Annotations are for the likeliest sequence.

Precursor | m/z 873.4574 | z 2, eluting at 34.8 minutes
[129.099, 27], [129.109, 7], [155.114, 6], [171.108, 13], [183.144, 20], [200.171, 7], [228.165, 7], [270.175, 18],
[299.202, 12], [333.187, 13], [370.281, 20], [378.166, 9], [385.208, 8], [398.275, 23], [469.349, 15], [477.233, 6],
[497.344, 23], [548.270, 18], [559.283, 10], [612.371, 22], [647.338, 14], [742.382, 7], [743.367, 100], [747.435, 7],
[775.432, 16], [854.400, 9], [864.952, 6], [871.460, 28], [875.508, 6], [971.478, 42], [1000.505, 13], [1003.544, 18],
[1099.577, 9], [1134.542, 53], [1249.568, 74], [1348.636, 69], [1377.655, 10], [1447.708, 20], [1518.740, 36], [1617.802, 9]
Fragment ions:
333.187	y3 +GTR
559.283	y5 +PQ[+0.9840]
743.367	y7 +PS
971.478	y9 +VE
1134.542	y10 +Y
1249.568	y11 +D
1348.636	y12 +V
1447.708	y13 +V
1518.740	y14 +A
1617.802	y15 +V
398.275	b4
497.344	b5 +V
612.371	b6 +D
775.432	b7 +Y
1003.544	b9 +VE
854.400	y8-18
477.233	y9-18^2
370.281	a4
469.349	a5
747.435	a7
378.166	internal-VDY
385.208	internal-AVVD
Leading candidate: KVAVVDYVEPSPQ[+0.9840]GTR, 0.99
PTMs: deamidation on Q13
Theoretical neutral mass: 1744.8996 Da
Explained intensity: 73%
Protein: Thioredoxin reductase 2, mitochondrial (TXNRD2, Q9NNW7)
Location: 64-79
Species: Homo sapiens
Residues whose order the peaks leave open: V8-E9, P10-S11, P12-Q13, G14-R16

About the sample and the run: The sample comes from Homo sapiens. enzyme=trypsin. Precursor fragmentation: HCD.